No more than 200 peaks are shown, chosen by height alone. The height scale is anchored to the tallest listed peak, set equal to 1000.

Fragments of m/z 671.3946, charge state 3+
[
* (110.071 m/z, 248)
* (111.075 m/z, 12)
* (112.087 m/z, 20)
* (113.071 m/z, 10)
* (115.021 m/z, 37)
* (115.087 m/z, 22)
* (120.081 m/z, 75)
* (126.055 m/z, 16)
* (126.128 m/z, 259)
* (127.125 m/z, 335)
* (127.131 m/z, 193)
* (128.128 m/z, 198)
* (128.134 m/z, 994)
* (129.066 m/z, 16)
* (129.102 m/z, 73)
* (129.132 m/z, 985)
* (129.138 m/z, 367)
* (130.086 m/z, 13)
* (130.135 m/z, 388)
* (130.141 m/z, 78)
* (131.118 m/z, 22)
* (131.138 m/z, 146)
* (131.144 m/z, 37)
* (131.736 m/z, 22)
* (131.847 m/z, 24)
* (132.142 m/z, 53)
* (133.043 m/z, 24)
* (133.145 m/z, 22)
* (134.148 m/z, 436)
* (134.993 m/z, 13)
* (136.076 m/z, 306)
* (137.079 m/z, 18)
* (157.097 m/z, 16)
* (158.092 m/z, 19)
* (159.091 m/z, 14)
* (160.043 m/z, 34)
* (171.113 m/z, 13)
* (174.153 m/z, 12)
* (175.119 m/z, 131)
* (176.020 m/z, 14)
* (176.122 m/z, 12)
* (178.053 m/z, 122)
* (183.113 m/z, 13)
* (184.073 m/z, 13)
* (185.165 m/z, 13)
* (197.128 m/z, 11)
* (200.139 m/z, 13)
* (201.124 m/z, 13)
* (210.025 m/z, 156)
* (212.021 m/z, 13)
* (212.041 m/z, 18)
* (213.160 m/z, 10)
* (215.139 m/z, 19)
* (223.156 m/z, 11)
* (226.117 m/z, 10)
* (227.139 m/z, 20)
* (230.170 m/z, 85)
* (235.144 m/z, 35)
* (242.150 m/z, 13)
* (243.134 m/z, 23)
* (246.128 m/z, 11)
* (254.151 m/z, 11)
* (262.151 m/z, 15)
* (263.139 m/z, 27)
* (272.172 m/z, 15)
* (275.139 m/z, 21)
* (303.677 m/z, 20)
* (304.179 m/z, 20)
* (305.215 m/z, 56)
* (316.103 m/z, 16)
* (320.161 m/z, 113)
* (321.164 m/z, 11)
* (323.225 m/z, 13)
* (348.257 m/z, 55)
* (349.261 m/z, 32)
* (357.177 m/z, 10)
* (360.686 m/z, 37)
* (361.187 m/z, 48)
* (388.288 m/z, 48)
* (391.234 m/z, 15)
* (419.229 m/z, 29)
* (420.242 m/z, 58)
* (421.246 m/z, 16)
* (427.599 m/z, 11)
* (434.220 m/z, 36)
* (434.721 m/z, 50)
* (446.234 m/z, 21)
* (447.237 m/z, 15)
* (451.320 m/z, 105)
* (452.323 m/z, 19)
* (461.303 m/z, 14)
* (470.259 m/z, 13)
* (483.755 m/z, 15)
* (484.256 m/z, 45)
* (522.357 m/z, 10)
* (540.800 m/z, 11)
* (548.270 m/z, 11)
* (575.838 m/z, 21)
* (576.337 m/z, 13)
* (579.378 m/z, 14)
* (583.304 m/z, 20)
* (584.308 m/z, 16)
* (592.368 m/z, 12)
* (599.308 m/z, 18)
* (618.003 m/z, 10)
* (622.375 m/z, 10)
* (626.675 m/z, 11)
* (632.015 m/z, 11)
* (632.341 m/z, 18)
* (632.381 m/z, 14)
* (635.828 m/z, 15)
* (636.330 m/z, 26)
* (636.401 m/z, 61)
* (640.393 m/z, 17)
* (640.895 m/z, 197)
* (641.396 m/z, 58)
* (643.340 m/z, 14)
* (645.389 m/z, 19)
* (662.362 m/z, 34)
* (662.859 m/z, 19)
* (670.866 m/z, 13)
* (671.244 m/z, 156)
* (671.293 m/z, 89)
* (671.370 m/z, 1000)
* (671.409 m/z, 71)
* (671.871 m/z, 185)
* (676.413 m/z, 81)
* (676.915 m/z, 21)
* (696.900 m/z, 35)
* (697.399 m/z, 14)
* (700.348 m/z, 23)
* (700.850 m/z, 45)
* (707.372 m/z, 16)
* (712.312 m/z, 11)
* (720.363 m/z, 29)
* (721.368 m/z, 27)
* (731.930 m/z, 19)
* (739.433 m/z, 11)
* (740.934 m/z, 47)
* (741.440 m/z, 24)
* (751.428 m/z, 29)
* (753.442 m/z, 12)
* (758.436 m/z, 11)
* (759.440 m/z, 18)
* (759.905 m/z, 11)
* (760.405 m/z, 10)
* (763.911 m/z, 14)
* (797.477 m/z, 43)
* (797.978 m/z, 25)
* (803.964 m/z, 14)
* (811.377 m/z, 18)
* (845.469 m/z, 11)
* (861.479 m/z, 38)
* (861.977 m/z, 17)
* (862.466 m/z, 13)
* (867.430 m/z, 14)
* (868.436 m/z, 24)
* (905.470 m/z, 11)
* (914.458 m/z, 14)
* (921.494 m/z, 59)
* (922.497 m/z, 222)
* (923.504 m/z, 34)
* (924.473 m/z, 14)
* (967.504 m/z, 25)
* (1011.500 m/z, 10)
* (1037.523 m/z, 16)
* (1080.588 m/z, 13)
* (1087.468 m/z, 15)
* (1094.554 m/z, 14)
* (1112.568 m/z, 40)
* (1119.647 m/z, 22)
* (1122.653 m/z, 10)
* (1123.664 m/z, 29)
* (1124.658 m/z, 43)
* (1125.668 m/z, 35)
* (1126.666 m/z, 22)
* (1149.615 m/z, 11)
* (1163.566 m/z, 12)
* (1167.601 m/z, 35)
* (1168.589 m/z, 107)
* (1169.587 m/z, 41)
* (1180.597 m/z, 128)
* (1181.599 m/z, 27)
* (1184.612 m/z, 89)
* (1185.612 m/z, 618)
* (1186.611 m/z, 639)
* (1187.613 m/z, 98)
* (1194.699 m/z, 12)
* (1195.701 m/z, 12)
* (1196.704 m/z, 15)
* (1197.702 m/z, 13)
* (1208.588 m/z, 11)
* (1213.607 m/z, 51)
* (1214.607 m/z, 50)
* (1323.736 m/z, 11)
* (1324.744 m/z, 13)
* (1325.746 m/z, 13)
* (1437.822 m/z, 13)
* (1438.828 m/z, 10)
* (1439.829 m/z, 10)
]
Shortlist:
1. GVYVIEAPK[TMTpro]DGQK[TMTpro] 0.99
Mods: a TMTpro tag on K9 and a TMTpro tag on K13 | Monoisotopic mass: 2011.1599 Da | Error: +1.0 ppm | Matched intensity: 45% | Bond coverage: 11 of 12 | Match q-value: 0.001 | Source protein: E3 ubiquitin-protein ligase RNF213 (Rnf213, E9Q555) | Protein positions: 1507-1519 | Species: Mus musculus
Assigned peaks: 126.128 = reporter, 127.125 = reporter, 127.131 = reporter, 128.128 = reporter, 128.134 = reporter, 129.132 = reporter, 129.138 = reporter, 130.135 = reporter, 130.141 = reporter, 131.138 = reporter, 131.144 = reporter, 132.142 = reporter, 133.145 = reporter, 134.148 = reporter, 136.076 = imm Y, 137.079 = imm Y iso1, 157.097 = b2, 305.215 = cleaved tag, 320.161 = b3, 321.164 = b3 iso1, 391.234 = a4, 419.229 = b4, 451.320 = y1, 452.323 = y1 iso1, 579.378 = y2, 592.368 = y5++, 622.375 = b9-H2O++, 632.381 = y6-NH3++, 636.401 = y3, 640.895 = y6++, 641.396 = y6++ iso1, 643.340 = b6-H2O, 676.413 = y7++, 676.915 = y7++ iso1, 731.930 = y8-H2O++, 740.934 = y8++, 741.440 = y8++ iso1, 751.428 = y4, 797.477 = y9++, 797.978 = y9++ iso1

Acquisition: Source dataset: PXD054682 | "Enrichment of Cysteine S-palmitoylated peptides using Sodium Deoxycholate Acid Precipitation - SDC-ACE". The study covers Acyrthosiphon pisum and Mus musculus. Sample conditions: material: tissue membrane protein fraction (pooled TMT mix of six tissues); tmt channels: kidney, heart, brain, liver, brown adipose tissue, white adipose tissue (2 replicates each), tissue mixture; extract: SDC-ACE enriched de-palmitoylated peptides; method: TMTpro labelling, high pH RP fractionation, Orbitrap Exploris 480, HCD; fraction: high pH fraction 04. Digestion was done with trypsin. Dissociation method: HCD.